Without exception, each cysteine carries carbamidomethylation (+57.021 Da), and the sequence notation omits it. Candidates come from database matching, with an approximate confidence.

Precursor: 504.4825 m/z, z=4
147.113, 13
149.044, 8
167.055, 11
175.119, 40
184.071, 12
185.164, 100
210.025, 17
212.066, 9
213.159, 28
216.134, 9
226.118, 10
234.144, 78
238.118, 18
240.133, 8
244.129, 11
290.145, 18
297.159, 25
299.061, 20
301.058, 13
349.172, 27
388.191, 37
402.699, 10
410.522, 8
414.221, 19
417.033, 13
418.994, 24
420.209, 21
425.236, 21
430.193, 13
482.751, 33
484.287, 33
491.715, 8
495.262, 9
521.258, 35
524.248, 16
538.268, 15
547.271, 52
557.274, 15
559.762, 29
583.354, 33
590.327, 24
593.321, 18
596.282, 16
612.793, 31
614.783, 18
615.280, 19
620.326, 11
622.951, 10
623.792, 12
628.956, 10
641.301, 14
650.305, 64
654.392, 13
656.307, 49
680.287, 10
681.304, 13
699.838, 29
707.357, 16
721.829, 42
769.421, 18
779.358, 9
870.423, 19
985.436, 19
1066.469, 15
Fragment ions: y1 +R = 175.119 | y6++ = 425.236 | y7++ +D = 482.751 | y8++ +E = 547.271 | y9++ +M = 612.793 | y10++ +S = 656.307 | y11++ +M = 721.829 | y12+++ +K = 524.248 | y14+++ +SE = 596.282 | y8-H2O++ = 538.268 | b2-NH3 = 212.066
Possible identities: {"NNSEKMSMEDENFRKR": 0.99}
Modifications: none
Molecular formula: C80H131N27O30S2
Theoretical neutral mass: 2013.8997 Da
Intensity explained: 23%
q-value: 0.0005
Protein: Zinc finger CCCH domain-containing protein 14 (ZC3H14, Q6PJT7)
Position in protein: 279-294

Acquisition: The study covers Homo sapiens and Mus musculus. Proteolysis was carried out with trypsin. The mass spectrometer used for acquisition was Q Exactive.